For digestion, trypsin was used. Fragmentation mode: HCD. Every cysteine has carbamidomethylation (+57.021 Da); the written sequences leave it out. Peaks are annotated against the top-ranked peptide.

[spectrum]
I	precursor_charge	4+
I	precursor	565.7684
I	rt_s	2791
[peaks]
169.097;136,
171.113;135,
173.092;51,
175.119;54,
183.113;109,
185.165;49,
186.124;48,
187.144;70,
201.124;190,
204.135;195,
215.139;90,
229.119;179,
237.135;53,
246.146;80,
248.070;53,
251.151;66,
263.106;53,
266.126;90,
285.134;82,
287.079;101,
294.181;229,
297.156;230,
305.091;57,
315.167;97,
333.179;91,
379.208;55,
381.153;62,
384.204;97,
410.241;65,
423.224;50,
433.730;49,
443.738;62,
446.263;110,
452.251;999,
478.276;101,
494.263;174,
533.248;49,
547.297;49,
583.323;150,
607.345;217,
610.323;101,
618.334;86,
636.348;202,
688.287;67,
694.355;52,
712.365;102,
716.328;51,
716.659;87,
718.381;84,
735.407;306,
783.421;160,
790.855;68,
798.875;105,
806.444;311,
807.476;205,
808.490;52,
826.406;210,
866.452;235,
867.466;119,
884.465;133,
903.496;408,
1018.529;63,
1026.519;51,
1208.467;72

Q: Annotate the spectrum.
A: 204.135 is y2; 333.179 is y3; 446.263 is y4; 583.323 is y5; 712.365 is y6; 826.406 is y7; 1026.519 is y9; 798.875 is y14^2; 716.328 is y19^3; 171.113 is b2; 186.124 is y2-H2O; 315.167 is y3-H2O; 694.355 is y6-H2O; 716.659 is y19^3 isotope

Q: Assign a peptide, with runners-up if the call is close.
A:
1. IGSCFVHFNGDSLNEHLEGK - 99%

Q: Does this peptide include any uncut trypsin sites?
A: No site was missed.

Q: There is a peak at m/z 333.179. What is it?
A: What appears at m/z 333.179 is y3, namely the last 3 residues (EGK), charge 1+.

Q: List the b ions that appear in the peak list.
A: b2.

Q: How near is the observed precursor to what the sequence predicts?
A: Computed m/z 565.7667, giving +2.9 ppm error.